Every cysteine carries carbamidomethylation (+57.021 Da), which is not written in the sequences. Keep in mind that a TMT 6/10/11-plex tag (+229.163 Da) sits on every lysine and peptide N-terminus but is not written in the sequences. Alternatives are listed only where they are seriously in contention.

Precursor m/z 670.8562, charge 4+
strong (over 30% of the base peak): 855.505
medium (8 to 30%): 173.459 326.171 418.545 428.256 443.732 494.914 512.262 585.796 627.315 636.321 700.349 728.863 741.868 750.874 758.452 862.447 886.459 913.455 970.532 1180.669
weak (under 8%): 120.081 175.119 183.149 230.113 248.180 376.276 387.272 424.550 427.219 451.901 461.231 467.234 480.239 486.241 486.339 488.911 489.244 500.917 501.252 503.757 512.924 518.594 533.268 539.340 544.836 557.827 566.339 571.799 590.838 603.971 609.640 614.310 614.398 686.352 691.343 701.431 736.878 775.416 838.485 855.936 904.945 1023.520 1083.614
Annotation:
- 175.119: y1
- 387.272: y3
- 486.339: y4
- 614.398: y5
- 701.431: y6
- 758.452: y7
- 855.505: y8
- 428.256: y8^2+
- 970.532: y9
- 1083.614: y10
- 1180.669: y11
- 590.838: y11^2+
- 886.459: b6
- 443.732: b6^2+
- 1023.520: b7
- 512.262: b7^2+
- 585.796: b8^2+
- 636.321: b9^2+
- 424.550: b9^3+
- 700.349: b10^2+
- 467.234: b10^3+
- 750.874: b11^2+
- 500.917: b11^3+
- 533.268: b12^3+
- 855.936: b13^2+
- 913.455: b14^2+
- 838.485: y8-NH3
- 627.315: b9-H2O^2+
- 691.343: b10-H2O^2+
- 741.868: b11-H2O^2+
- 904.945: b14-NH3^2+
- 230.113: internal-TQ
- 326.171: internal-PLD
- 427.219: internal-TPLD
- 120.081: immonium F
- 501.252: b11^3+ isotope
Peptide: RGEQADHFTQTPLDPGSQVLVR
Estimated confidence: very high
Formula: C113[13C]4H187N34[15N]O37
Calculated monoisotopic mass: 2679.3932 Da
Bond coverage: 15 of 21
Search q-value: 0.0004
Protein: Alanyl-tRNA editing protein Aarsd1 (AARSD1, Q9BTE6)
Residues: 75-96
Observed mass: 2679.396 Da

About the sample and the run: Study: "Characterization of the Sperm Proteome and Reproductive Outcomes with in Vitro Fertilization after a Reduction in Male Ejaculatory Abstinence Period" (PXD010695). The analysed material came from Homo sapiens. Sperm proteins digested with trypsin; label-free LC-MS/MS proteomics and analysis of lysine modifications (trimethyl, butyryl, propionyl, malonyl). The sample: material: sperm from semen; clinical group: normal. Proteolysis: trypsin. For these measurements the instrument was Orbitrap Fusion and fragmentation was done by HCD.